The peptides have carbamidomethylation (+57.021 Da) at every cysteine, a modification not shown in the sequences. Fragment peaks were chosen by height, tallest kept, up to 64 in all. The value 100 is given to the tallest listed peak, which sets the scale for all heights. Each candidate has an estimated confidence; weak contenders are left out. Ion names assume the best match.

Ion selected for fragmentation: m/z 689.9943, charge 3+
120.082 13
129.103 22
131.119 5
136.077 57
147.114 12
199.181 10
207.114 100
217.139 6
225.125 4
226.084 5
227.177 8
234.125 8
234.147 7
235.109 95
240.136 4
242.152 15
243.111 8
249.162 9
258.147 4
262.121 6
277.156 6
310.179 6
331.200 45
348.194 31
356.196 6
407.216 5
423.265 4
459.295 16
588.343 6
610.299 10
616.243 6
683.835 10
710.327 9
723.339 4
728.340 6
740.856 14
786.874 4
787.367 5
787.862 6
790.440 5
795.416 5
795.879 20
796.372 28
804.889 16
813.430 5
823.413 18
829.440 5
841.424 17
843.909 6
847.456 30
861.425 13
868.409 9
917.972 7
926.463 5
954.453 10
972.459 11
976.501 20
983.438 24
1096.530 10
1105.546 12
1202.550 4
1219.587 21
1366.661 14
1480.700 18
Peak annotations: 147.114: y1 +K | 310.179: y2 +Y | 423.265: y3 +L | 868.409: y7 | 983.438: y8 +D | 1096.530: y9 +L | 728.340: b7 | 841.424: b8 +L | 972.459: b9 +M | 129.103: y1-H2O | 710.327: b7-H2O | 823.413: b8-H2O | 954.453: b9-H2O | 813.430: a8 | 136.077: imm(Y)
Suggested sequence: EGAQREGLMLDSNDELYK, probability 0.90
Precursor error: +1.5 ppm
Share of listed intensity explained: 24%
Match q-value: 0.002
Observed mass: 2066.961 Da
Order taken from the database: E1-G7, S12-E15

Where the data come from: The analysed material came from Trichoplusia ni. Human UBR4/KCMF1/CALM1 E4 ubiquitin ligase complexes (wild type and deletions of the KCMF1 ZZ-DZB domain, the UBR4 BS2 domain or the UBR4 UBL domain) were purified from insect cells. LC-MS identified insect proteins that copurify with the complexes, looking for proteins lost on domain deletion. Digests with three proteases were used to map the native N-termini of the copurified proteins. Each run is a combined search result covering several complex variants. Sample conditions: strain: High Five cells; material: purified recombinant human UBR4/KCMF1/CALM1 complex with copurified insect proteins; extract: HisTrap affinity and size-exclusion purification. Digested with trypsin. Spectra were recorded on Orbitrap Exploris 480 using HCD fragmentation.